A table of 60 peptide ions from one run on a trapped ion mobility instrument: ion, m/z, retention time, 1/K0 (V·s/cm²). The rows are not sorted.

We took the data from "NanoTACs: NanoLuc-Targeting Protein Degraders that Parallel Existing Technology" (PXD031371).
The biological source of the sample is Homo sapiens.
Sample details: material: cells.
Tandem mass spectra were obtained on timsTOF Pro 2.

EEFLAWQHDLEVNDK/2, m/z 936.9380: 85.9 min, 1/K0 1.117
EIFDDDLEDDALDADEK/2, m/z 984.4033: 91.5 min, 1/K0 1.131
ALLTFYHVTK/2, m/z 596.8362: 67.1 min, 1/K0 0.931
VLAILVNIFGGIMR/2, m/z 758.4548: 117.5 min, 1/K0 1.013
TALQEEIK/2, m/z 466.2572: 41.5 min, 1/K0 0.818
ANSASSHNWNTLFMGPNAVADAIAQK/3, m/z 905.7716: 98.2 min, 1/K0 0.988
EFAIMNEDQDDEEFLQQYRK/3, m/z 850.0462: 91.0 min, 1/K0 1.003
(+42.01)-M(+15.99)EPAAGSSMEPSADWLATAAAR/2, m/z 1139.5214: 103.9 min, 1/K0 1.183
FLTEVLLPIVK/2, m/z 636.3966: 103.3 min, 1/K0 0.931
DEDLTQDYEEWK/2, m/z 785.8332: 78.6 min, 1/K0 0.996
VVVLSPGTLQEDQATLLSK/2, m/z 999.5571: 93.6 min, 1/K0 1.189
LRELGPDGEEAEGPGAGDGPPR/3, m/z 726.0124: 53.2 min, 1/K0 0.863
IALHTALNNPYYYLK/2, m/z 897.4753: 84.4 min, 1/K0 1.135
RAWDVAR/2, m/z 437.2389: 32.6 min, 1/K0 0.773
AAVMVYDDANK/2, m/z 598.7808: 46.2 min, 1/K0 0.878
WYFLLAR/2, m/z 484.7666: 95.0 min, 1/K0 0.832
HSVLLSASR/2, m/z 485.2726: 32.5 min, 1/K0 0.824
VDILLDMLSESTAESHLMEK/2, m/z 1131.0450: 107.5 min, 1/K0 1.329
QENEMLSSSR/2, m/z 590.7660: 34.0 min, 1/K0 0.868
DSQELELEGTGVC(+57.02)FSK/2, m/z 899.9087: 82.5 min, 1/K0 1.061
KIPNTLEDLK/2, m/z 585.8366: 57.1 min, 1/K0 0.900
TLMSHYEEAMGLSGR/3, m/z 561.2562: 75.8 min, 1/K0 0.838
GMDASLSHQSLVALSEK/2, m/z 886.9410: 70.4 min, 1/K0 1.143
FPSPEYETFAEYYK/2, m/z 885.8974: 92.3 min, 1/K0 1.089
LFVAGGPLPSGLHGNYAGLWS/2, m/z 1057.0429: 103.5 min, 1/K0 1.183
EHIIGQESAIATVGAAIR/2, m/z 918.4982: 79.1 min, 1/K0 1.114
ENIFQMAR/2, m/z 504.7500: 66.4 min, 1/K0 0.836
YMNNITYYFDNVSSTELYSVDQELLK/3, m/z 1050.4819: 113.6 min, 1/K0 1.061
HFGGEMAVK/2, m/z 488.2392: 34.4 min, 1/K0 0.841
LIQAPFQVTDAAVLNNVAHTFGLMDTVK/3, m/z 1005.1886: 113.9 min, 1/K0 1.072
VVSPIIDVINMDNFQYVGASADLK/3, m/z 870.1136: 111.0 min, 1/K0 0.968
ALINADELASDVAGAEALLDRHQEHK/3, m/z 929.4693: 101.3 min, 1/K0 1.052
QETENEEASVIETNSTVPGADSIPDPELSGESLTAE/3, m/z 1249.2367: 101.7 min, 1/K0 1.176
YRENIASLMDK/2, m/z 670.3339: 56.6 min, 1/K0 0.946
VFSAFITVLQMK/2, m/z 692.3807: 104.4 min, 1/K0 1.019
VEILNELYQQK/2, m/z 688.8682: 81.0 min, 1/K0 0.970
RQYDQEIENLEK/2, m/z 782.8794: 53.4 min, 1/K0 1.000
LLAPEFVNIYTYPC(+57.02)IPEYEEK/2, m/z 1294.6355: 106.9 min, 1/K0 1.318
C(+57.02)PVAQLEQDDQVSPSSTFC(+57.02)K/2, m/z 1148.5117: 74.2 min, 1/K0 1.206
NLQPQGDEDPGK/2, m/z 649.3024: 33.9 min, 1/K0 0.901
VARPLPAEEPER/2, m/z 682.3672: 38.3 min, 1/K0 0.988
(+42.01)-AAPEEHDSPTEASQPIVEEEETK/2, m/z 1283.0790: 65.7 min, 1/K0 1.243
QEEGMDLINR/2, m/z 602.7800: 56.9 min, 1/K0 0.884
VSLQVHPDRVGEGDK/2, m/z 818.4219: 43.0 min, 1/K0 1.060
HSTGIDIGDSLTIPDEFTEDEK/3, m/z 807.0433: 95.0 min, 1/K0 0.908
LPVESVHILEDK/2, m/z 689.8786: 67.2 min, 1/K0 0.995
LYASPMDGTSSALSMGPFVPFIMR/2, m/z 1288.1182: 113.1 min, 1/K0 1.301
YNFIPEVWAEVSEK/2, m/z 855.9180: 103.7 min, 1/K0 1.063
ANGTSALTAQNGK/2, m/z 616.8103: 14.6 min, 1/K0 0.889
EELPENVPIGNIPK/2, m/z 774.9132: 80.2 min, 1/K0 1.004
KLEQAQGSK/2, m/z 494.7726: 15.7 min, 1/K0 0.804
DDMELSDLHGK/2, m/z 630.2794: 49.6 min, 1/K0 0.896
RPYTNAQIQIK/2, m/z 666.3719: 41.8 min, 1/K0 0.926
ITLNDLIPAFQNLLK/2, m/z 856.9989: 116.8 min, 1/K0 1.065
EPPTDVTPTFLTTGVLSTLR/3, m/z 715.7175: 107.4 min, 1/K0 0.952
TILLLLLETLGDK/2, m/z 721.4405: 117.7 min, 1/K0 1.014
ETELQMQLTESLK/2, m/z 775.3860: 83.3 min, 1/K0 1.013
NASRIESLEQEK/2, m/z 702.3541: 38.9 min, 1/K0 0.970
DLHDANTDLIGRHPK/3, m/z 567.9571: 41.8 min, 1/K0 0.799
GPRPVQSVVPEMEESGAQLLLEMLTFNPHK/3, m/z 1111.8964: 115.3 min, 1/K0 1.264